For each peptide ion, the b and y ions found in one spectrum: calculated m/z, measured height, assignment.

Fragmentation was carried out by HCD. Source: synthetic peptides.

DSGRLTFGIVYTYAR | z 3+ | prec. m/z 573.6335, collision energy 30
175.119 ... 6 <y1>; 246.156 ... 4 <y2>
337.169 ... 7 <y5++>; 386.703 ... 3 <y6++>
409.219 ... 21 <y3>; 417.709 ... 10 <b8++>
474.251 ... 7 <b9++>; 510.267 ... 51 <y4>
523.785 ... 3 <b10++>; 529.273 ... 1 <b5>
630.321 ... 5 <b6>; 673.330 ... 100 <y5>
758.917 ... 3 <y13++>; 772.399 ... 41 <y6>
777.389 ... 5 <b7>; 834.410 ... 51 <b8>
885.483 ... 2 <y7>; 942.504 ... 4 <y8>
947.495 ... 55 <b9>; 1046.563 ... 15 <b10>

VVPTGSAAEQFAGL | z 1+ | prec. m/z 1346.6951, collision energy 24
535.287 ... 2 <y5>; 612.335 ... 3 <b7>
664.330 ... 3 <y6>; 683.372 ... 8 <b8>
735.367 ... 3 <y7>; 806.404 ... 2 <y8>
812.415 ... 14 <b9>; 893.436 ... 1 <y9>
940.473 ... 22 <b10>; 950.458 ... 5 <y10>
1087.542 ... 33 <b11>; 1148.558 ... 100 <y12>
1158.579 ... 42 <b12>; 1215.600 ... 13 <b13>

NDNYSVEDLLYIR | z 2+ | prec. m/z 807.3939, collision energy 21
175.119 ... 23 <y1>; 230.077 ... 41 <b2>
288.203 ... 25 <y2>; 344.120 ... 37 <b3>
451.266 ... 62 <y3>; 507.183 ... 55 <b4>
564.350 ... 25 <y4>; 594.215 ... 13 <b5>
635.838 ... 2 <y10++>; 677.434 ... 11 <y5>
692.859 ... 9 <y11++>; 693.284 ... 7 <b6>
750.372 ... 2 <y12++>; 792.461 ... 27 <y6>
822.326 ... 5 <b7>; 921.504 ... 73 <y7>
937.353 ... 4 <b8>; 1020.572 ... 37 <y8>
1050.438 ... 6 <b9>; 1107.604 ... 100 <y9>
1163.521 ... 11 <b10>; 1270.668 ... 29 <y10>
1326.585 ... 5 <b11>; 1384.711 ... 11 <y11>
1439.669 ... 4 <b12>

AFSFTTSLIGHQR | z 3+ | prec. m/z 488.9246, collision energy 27
175.119 ... 3 <y1>; 219.113 ... 25 <b2>
220.622 ... 1 <y3++>; 303.178 ... 6 <y2>
305.675 ... 3 <y5++>; 306.145 ... 5 <b3>
362.217 ... 2 <y6++>; 405.733 ... 5 <y7++>
440.236 ... 7 <y3>; 456.257 ... 14 <y8++>
497.258 ... 40 <y4>; 506.780 ... 37 <y9++>
580.315 ... 22 <y10++>; 610.342 ... 28 <y5>
623.831 ... 100 <y11++>; 697.365 ... 7 <y12++>
723.426 ... 11 <y6>; 810.458 ... 17 <y7>
911.506 ... 15 <y8>; 1012.553 ... 14 <y9>

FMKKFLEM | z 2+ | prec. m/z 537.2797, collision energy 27
150.058 ... 29 <y1>; 279.116 ... 14 <b2>
398.225 ... 14 <y6++>; 462.754 ... 43 <b7++>
463.746 ... 29 <y7++>; 667.348 ... 21 <y5>
682.375 ... 7 <b5>; 795.459 ... 100 <b6>
924.501 ... 14 <b7>; 926.484 ... 14 <y7>

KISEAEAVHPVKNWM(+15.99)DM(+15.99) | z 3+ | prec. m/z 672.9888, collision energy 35
166.053 ... 100 <y1>; 242.186 ... 33 <b2>
281.080 ... 76 <y2>; 329.218 ... 5 <b3>
428.116 ... 24 <y3>; 483.256 ... 14 <b9++>
526.731 ... 14 <y8++>; 529.298 ... 10 <b5>
531.783 ... 29 <b10++>; 581.317 ... 10 <b11++>
595.260 ... 19 <y9++>; 614.195 ... 10 <y4>
658.341 ... 14 <b6>; 702.386 ... 5 <b13++>
729.378 ... 33 <b7>; 780.353 ... 10 <y13++>
828.446 ... 57 <b8>; 888.390 ... 19 <y15++>
944.932 ... 5 <y16++>; 955.401 ... 5 <y7>
965.505 ... 24 <b9>; 1052.454 ... 48 <y8>
1189.513 ... 5 <y9>

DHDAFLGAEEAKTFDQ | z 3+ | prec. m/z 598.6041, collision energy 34
147.076 ... 63 <y1>; 253.093 ... 57 <b2>
262.103 ... 43 <y2>; 350.158 ... 4 <b6++>
368.120 ... 52 <b3>; 378.669 ... 7 <b7++>
409.172 ... 6 <y3>; 414.188 ... 2 <b8++>
439.157 ... 95 <b4>; 510.219 ... 8 <y4>
586.226 ... 100 <b5>; 638.314 ... 28 <y5>
693.320 ... 5 <b13++>; 699.310 ... 30 <b6>
709.352 ... 35 <y6>; 756.331 ... 67 <b7>
824.368 ... 1 <b15++>; 827.368 ... 31 <b8>
838.394 ... 23 <y7>; 956.411 ... 10 <b9>
967.437 ... 9 <y8>; 1038.474 ... 1 <y9>
1085.453 ... 4 <b10>; 1095.495 ... 3 <y10>
1156.491 ... 4 <b11>